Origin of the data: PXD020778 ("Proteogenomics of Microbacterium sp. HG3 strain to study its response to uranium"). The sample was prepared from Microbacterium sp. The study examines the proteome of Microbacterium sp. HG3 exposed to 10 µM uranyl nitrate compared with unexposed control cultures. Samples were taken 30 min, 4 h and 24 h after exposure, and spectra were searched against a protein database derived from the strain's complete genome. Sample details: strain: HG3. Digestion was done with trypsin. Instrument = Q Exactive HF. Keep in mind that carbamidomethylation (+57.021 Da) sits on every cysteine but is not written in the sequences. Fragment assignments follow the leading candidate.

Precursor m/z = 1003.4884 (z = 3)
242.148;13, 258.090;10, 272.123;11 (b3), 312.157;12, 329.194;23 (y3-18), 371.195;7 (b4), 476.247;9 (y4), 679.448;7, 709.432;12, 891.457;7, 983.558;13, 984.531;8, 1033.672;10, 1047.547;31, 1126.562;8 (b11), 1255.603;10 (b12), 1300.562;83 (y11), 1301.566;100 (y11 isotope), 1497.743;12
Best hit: AEAVTDFIHAAELAGLVPCFFSADEATR (tentative)